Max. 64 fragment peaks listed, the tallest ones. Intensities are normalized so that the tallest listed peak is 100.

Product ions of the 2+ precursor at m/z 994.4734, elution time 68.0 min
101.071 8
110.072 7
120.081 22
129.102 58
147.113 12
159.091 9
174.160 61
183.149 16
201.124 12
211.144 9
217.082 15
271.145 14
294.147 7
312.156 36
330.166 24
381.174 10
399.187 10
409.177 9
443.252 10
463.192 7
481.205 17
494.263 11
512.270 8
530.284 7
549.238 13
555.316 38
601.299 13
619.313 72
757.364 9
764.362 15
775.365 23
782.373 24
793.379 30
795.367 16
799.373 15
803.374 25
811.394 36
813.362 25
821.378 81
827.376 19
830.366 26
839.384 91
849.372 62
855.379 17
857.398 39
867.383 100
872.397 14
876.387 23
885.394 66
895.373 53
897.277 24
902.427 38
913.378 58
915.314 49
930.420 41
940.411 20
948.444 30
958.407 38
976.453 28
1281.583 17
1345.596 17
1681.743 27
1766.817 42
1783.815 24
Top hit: DTILSINFQCAYPLDM(ox)K - 90%
Modified residues: oxidation on M16
Molecular formula: C88H138N20O28S2
Calculated mass: 1986.9431 Da
Error: -5.4 ppm
Matched intensity: 22%
Cleavages seen: 10 of 16
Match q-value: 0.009
Observed mass: 1986.932 Da
Peak identities:
101.071 8 immonium Q
110.072 7 unknown
120.081 22 immonium F
129.102 58 y1-H2O
147.113 12 y1
159.091 9 unknown
174.160 61 unknown
183.149 16 unknown
201.124 12 unknown
211.144 9 unknown
217.082 15 b2
271.145 14 unknown
294.147 7 y2
312.156 36 b3-H2O
330.166 24 b3
381.174 10 unknown
399.187 10 unknown
409.177 9 y3
443.252 10 b4
463.192 7 unknown
481.205 17 unknown
494.263 11 unknown
512.270 8 b5-H2O
530.284 7 b5
549.238 13 unknown
555.316 38 y5-CH4SO
601.299 13 y5-H2O
619.313 72 y5
757.364 9 unknown
764.362 15 y6-H2O
775.365 23 unknown
782.373 24 y6
793.379 30 unknown
795.367 16 unknown
799.373 15 unknown
803.374 25 unknown
811.394 36 unknown
813.362 25 unknown
821.378 81 unknown
827.376 19 unknown
830.366 26 unknown
839.384 91 unknown
849.372 62 unknown
855.379 17 unknown
857.398 39 unknown
867.383 100 unknown
872.397 14 unknown
876.387 23 unknown
885.394 66 unknown
895.373 53 unknown
897.277 24 unknown
902.427 38 unknown
913.378 58 unknown
915.314 49 unknown
930.420 41 unknown
940.411 20 unknown
948.444 30 unknown
958.407 38 unknown
976.453 28 unknown
1281.583 17 unknown
1345.596 17 y11
1681.743 27 unknown
1766.817 42 unknown
1783.815 24 unknown

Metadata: Proteins were digested with trypsin.